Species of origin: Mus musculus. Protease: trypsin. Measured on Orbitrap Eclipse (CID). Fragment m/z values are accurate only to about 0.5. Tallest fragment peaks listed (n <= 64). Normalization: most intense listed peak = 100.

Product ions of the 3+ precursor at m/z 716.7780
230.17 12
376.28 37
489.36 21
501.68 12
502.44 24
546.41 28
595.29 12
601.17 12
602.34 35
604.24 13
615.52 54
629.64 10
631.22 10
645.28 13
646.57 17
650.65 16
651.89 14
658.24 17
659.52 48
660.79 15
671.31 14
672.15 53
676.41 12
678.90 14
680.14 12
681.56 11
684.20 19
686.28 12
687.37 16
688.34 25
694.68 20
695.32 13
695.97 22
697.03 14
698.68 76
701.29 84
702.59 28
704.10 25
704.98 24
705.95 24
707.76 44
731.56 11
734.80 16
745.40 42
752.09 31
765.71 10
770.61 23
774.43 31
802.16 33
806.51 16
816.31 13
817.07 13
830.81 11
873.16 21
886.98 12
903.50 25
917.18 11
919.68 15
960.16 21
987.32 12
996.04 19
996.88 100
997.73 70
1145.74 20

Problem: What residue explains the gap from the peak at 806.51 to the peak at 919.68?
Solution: The interval measures 113.17 and matches leucine or isoleucine (L/I), residue mass 113.08.

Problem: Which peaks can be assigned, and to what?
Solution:
376.28 → y1 +K(+229.16)
489.36 → y2 +L
546.41 → y3 +G
659.52 → y4 +L
806.51 → y5 +F
919.68 → y6 +L
1145.74 → y8 +PE
752.09 → y9++ +K(+229.16)
646.57 → b4
502.44 → b5++ +K(+229.16)
615.52 → b7++ +PE
672.15 → b8++ +L
745.40 → b9++ +F
802.16 → b10++ +L
830.81 → b11++ +G
886.98 → b12++ +L

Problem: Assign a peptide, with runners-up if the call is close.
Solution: (+229.16)-STVEK(+229.16)PELFLGLK(+229.16)
Conf.: near certain
Alternative assignments: none close

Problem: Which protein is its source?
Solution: Zinc finger, C3H1-type containing (Zfc3h1, B2RT41), residues 1078 to 1090.

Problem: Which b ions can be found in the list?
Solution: b4, b5, b7, b8, b9, b10, b11 and b12.

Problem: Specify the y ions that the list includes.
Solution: y1, y2, y3, y4, y5, y6, y8 and y9.